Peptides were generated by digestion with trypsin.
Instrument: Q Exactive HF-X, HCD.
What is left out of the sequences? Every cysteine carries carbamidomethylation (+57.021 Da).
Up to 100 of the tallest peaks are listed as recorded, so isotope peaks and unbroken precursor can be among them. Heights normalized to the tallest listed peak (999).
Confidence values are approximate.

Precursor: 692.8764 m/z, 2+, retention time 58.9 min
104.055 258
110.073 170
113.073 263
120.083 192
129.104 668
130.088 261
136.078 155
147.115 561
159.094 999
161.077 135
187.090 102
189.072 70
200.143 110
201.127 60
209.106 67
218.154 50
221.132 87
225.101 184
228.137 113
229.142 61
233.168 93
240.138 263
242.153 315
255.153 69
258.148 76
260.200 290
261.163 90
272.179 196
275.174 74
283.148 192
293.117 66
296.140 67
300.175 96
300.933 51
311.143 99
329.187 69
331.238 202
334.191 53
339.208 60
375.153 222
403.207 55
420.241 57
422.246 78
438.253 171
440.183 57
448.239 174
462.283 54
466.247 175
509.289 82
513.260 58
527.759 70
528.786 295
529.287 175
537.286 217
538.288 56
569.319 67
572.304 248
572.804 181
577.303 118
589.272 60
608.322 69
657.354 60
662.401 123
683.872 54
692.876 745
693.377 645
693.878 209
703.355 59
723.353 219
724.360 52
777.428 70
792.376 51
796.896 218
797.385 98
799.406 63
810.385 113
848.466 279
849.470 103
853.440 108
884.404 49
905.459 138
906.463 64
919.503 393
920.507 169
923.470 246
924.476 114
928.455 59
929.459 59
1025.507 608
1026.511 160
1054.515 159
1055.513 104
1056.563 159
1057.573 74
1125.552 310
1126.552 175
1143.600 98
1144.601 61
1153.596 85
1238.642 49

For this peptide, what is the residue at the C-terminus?
Lysine [K].

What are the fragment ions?
147.115 -> y1 +K | 260.200 -> y2 +I | 331.238 -> y3 +A | 462.283 -> y4 +M | 662.401 -> y6 +SL | 777.428 -> y7 +D | 848.466 -> y8 +A | 919.503 -> y9 +A | 1056.563 -> y10 +H | 528.786 -> y10(2+) | 1143.600 -> y11 +S | 572.304 -> y11(2+) | 657.354 -> y13(2+) +GI | 242.153 -> b3 +AGI | 329.187 -> b4 +S | 466.247 -> b5 +H | 537.286 -> b6 +A | 608.322 -> b7 +A | 723.353 -> b8 +D | 810.385 -> b9 +S | 923.470 -> b10 +L | 1054.515 -> b11 +M | 527.759 -> b11(2+) | 1125.552 -> b12 +A | 1238.642 -> b13 +I | 129.104 -> y1-18 | 130.088 -> y1-17 | 448.239 -> b5-18 | 792.376 -> b9-18 | 905.459 -> b10-18 | 438.253 -> a5 | 509.289 -> a6 | 1026.511 -> a11 | 683.872 -> precursor-18(2+) | 692.876 -> precursor(2+) | 201.127 -> internal-IS | 209.106 -> internal-HA | 225.101 -> internal-SH | 240.138 -> internal-GIS-18 | 258.148 -> internal-GIS | 296.140 -> internal-SHA | 403.207 -> internal-SLMA | 104.055 -> immonium M | 110.073 -> immonium H | 529.287 -> y10(2+) iso1 | 538.288 -> b6 iso1 | 572.804 -> y11(2+) iso1 | 693.377 -> precursor(2+) iso1 | 693.878 -> precursor(2+) iso2 | 724.360 -> b8 iso1 | 849.470 -> y8 iso1 | 906.463 -> b10-18 iso1 | 920.507 -> y9 iso1 | 924.476 -> b10 iso1 | 1055.513 -> b11 iso1 | 1057.573 -> y10 iso1 | 1126.552 -> b12 iso1 | 1144.601 -> y11 iso1

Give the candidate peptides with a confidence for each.
AGISHAADSLMAIK
Confidence in the match: 99%
Could also be: none

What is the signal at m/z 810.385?
Peak m/z 810.385 -> b9: the first 9 residues (AGISHAADS), charge 1+.

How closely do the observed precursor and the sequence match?
With a calculated m/z of 692.8663, the error comes to +14.6 ppm.

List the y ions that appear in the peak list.
y1, y2, y3, y4, y6, y7, y8, y9, y10, y11 and y13.

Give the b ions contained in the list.
b3, b4, b5, b6, b7, b8, b9, b10, b11, b12 and b13.